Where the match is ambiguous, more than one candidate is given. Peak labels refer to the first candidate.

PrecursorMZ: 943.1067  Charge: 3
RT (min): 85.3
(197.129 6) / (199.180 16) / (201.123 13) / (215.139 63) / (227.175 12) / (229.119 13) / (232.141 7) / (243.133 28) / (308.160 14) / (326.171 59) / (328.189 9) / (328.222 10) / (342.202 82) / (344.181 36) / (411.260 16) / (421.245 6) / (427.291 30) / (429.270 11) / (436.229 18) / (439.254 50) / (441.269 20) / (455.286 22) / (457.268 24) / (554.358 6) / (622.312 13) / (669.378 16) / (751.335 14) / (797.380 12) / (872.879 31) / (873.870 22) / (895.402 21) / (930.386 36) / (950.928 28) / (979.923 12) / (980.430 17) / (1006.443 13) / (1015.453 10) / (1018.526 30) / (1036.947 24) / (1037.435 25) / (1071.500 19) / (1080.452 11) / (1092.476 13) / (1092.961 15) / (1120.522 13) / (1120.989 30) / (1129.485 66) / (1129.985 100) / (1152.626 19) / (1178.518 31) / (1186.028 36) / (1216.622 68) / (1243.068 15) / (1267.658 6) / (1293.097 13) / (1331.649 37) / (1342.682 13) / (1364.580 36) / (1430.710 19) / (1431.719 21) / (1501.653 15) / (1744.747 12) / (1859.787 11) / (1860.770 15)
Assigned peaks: 232.141 y2, 436.229 y4, 622.312 y5, 895.402 y8, 1178.518 y11, 1364.580 y13, 1501.653 y14, 751.335 y14++, 1744.747 y16, 872.879 y16++, 1859.787 y17, 930.386 y17++, 979.923 y18++, 1036.947 y19++, 1129.485 y21++, 1186.028 y22++, 1293.097 y24++, 243.133 b2, 344.181 b3, 457.268 b4, 1006.443 y9-H2O, 1092.476 y20-NH3++, 1120.989 y21-NH3++, 326.171 b3-H2O, 439.254 b4-H2O, 215.139 a2, 429.270 a4, 199.180 internal LL-CO, 227.175 internal LL, 328.222 internal ITL, 980.430 y18++ isotope, 1129.985 y21++ isotope
Interpretation: EITLLGQNVN(deam)GWHGEGPEGSEWGFGR
Reliability: almost certain
Formula: C125H179N35O41 | Theoretical neutral mass: 2826.2998 Da | Precursor mass error: -0.5 ppm | Intensity explained: 57% | Bond coverage: 15 of 25 | From protein: tRNA-2-methylthio-N(6)-dimethylallyladenosine synthase (miaB, A1B8C4) | Position in protein: 201-226

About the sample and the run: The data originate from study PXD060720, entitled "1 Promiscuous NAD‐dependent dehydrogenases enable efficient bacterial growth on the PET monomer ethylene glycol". Sample origin: Paracoccus denitrificans SD1. Enzyme: trypsin. Spectra from Orbitrap Exploris 480, fragmentation method HCD.